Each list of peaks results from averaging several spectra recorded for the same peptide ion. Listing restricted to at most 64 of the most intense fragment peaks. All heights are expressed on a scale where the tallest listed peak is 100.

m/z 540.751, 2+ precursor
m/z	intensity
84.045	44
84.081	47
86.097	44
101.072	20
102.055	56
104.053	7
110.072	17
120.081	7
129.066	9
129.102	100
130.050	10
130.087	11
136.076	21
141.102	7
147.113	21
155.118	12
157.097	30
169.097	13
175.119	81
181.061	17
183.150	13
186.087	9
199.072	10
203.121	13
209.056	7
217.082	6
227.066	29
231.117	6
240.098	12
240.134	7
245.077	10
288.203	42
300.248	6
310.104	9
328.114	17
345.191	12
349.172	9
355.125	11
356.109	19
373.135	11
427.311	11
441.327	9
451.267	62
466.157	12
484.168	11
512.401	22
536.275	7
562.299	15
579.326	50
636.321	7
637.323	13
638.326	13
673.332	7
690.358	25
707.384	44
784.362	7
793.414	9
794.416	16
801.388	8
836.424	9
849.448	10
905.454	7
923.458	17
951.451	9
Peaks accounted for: 175.119 y1, 288.203 y2, 451.267 y3, 579.326 y4, 707.384 y5, 836.424 y6, 951.451 y7, 245.077 b2, 562.299 y4-17, 690.358 y5-17, 227.066 b2-18, 356.109 b3-18, 484.168 b4-18, 102.055 a1, 217.082 a2, 355.125 internal-N[Deamidated]EQ-18, 373.135 internal-N[Deamidated]EQ, 84.045 imm E-18, 86.097 imm L/I, 101.072 imm Q, 136.076 imm Y
Match: EN[Deamidated]EQQYIR
Est. probability: 99%
Close rivals: n/a
Modified residues: deamidation on N2; Elemental formula: C45H69N13O18; Calculated monoisotopic mass: 1079.4884 Da; Share of listed intensity explained: 50%; Cleavages seen: 7 of 7; Species: Escherichia coli

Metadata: The sample was obtained from Escherichia coli. Acquired with HCD fragmentation.